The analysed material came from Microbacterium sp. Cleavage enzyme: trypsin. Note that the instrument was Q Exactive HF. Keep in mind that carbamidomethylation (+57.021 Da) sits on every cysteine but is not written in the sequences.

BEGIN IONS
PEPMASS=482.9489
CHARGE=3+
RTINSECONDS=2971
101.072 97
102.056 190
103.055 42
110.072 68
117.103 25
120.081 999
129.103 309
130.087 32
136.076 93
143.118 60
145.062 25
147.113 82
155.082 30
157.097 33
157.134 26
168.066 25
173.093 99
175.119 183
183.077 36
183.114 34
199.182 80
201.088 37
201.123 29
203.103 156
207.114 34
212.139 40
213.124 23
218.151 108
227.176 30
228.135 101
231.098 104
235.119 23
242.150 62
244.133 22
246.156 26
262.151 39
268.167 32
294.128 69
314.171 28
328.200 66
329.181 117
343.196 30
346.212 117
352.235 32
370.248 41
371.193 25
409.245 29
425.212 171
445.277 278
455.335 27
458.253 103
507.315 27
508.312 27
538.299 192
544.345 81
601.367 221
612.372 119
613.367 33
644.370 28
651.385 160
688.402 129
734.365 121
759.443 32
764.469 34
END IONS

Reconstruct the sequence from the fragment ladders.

The uncharged mass of the precursor at m/z 482.9489 (3+) is 1445.825 Da.

From the C-terminus, the y series, with water plus one proton (19.018) as its origin:
y1 147.113: +128.095 = K
y2 218.151: +71.038 = A
y3 346.212: +128.061 = Q
y4 445.277: +99.065 = V
y5 544.345: +99.068 = V
y6 601.367: +57.022 = G
y7 688.402: +87.035 = S
Step from the last y ion to MH+: 758.43 = an unassigned stretch

b ions read from the N-terminal end; the starting point is a proton (1.007):
b 370.248: +369.241 = an unassigned stretch
b 612.372: +242.124 = a gap that may be E + L/I, or K + N (this step gives no order)
b 759.443: +147.071 = F

These steps get as far as <gap 369.241><gap 242.124>FSGVVQAK, leaving the gaps open.

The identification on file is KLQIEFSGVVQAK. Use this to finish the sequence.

KLQ weighs 369.238, for the gap of 369.241.
IE weighs 242.127, for the gap of 242.124.
Total: 1445.824 Da calculated, 1445.825 Da from the precursor.

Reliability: 0.99
Fragment assignments: [(120.081, "imm(F)"), (129.103, "y1-H2O"), (445.277, "y4"), (601.367, "y6"), (102.056, "imm(E)"), (688.402, "y7"), (612.372, "b5"), (329.181, "y3-NH3"), (346.212, "y3"), (218.151, "y2"), (228.135, "int. VQ"), (101.072, "imm(Q)"), (147.113, "y1"), (544.345, "y5"), (328.200, "y3-H2O"), (242.150, "int. LQ"), (370.248, "b3"), (157.097, "int. GV"), (759.443, "b6"), (130.087, "y1-NH3"), (352.235, "b3-H2O"), (343.196, "int. SGVV"), (201.123, "y2-NH3"), (145.062, "int. SG"), (371.193, "int. QIE")]
Likely interfering peptide: EAILLYSR [z=2] - y1 175.119, b2 201.088, y2 262.151, b3 314.171, y4 538.299, y5 651.385, y6 764.469